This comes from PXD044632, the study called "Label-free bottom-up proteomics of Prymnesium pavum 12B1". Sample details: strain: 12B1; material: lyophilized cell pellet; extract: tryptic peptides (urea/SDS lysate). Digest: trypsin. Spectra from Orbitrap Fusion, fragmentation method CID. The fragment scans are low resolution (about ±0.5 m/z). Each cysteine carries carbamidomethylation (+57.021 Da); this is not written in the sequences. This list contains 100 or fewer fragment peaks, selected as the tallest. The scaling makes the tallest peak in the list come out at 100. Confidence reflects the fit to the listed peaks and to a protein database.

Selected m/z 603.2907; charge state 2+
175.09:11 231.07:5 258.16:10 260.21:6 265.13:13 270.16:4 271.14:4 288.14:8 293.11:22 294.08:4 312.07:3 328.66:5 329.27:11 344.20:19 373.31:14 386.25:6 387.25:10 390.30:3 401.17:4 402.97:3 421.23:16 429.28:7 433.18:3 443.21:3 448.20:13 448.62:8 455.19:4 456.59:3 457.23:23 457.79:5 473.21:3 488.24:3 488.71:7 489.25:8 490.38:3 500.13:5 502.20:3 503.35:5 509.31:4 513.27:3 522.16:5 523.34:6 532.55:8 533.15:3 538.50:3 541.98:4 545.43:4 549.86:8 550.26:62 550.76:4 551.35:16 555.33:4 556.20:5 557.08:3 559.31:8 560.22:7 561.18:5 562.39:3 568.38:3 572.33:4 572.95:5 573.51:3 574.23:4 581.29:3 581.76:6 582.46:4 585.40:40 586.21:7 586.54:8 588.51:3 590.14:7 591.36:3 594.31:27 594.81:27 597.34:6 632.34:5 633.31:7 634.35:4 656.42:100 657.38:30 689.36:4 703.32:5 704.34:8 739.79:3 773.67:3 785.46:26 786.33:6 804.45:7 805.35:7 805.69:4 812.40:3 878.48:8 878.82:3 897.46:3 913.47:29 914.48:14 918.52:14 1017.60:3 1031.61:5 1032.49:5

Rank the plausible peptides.
YEQEPGDVIR (0.99)

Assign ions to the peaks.
656.42: y6
550.26: b4
657.38: y6 isotope
913.47: y8
594.31: p-H2O^2+
785.46: y7
457.23: y8^2+
293.11: b2
421.23: b3
918.52: b8
914.48: y8 isotope
265.13: a2
175.09: y1
387.25: y3
704.34: b6
288.14: y2
559.31: y5
786.33: y7 isotope
1031.61: b9
533.15: b4-NH3